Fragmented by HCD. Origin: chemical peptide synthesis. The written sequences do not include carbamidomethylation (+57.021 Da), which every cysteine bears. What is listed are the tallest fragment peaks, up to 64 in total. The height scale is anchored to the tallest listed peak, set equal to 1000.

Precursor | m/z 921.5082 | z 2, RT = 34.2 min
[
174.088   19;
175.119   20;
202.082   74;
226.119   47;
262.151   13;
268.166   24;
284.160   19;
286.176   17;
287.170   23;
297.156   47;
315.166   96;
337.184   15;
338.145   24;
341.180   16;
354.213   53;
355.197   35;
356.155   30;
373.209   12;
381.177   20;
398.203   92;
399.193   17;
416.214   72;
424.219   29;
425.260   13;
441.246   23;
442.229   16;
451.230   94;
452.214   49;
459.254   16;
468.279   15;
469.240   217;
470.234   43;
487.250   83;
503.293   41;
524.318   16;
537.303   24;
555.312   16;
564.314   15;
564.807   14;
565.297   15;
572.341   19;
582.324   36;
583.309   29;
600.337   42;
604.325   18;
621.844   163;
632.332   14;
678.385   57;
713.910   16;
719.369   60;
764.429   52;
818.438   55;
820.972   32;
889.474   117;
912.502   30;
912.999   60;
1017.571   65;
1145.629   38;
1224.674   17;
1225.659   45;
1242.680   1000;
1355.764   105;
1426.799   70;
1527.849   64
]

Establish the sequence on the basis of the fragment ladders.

The precursor is at m/z 921.5082, its charge is 2+, and its neutral mass is 1841.002 Da.

The y-ion series, read from the C-terminus, with a start of 19.018 (water plus a proton):
y1 175.119: +156.101 = R
y2 262.151: +87.032 = S
y4 503.293: +241.142 = a mass that would fit L/I + Q
y5 632.332: +129.039 = E
y6 719.369: +87.037 = S
y7 818.438: +99.069 = V
y8 889.474: +71.036 = A
y9 1017.571: +128.097 = K
y10 1145.629: +128.058 = Q
y11 1242.680: +97.051 = P
y12 1355.764: +113.084 = L/I
y13 1426.799: +71.035 = A
y14 1527.849: +101.050 = T
Subtract the last y ion from the whole peptide (MH+): 314.16 = a mass that would fit K + W

With a proton (1.007) as the starting point, the b ladder from the N-terminus reads:
b2 202.082: +201.075 = a mass that would fit N + S
b3 315.166: +113.084 = L/I
b4 416.214: +101.048 = T
b5 487.250: +71.036 = A
b6 600.337: +113.087 = L/I

Sequence with mass gaps: [gap 201.075]LTALPQKAVSE[gap 241.142]SR. L stands for leucine or isoleucine, which have the same mass.

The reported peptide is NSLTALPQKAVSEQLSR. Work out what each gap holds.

NS accounts for the 201.075 gap (calc. 201.075).
QL accounts for the 241.142 gap (calc. 241.143).
Calculated mass 1841.001 Da; observed 1841.002 Da.

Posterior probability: 99%
Assigned peaks:
mz,ion
175.119,y1+
262.151,y2+
503.293,y4+
632.332,y5+
719.369,y6+
818.438,y7+
889.474,y8+
1017.571,y9+
1145.629,y10+
1242.680,y11+
621.844,y11++
1355.764,y12+
678.385,y12++
1426.799,y13+
713.910,y13++
1527.849,y14+
764.429,y14++
820.972,y15++
202.082,b2+
315.166,b3+
416.214,b4+
487.250,b5+
600.337,b6+
564.314,y10-H2O++
564.807,y10-NH3++
1224.674,y11-H2O+
1225.659,y11-NH3+
297.156,b3-H2O+
398.203,b4-H2O+
469.240,b5-H2O+
582.324,b6-H2O+
583.309,b6-NH3+
174.088,a2+
287.170,a3+
459.254,a5+
572.341,a6+
912.502,parent-H2O++
912.999,parent-NH3++
226.119,internal PQ
268.166,internal LTA-H2O
286.176,internal LTA
354.213,internal PQK
373.209,internal SLTA
524.318,internal PQKAV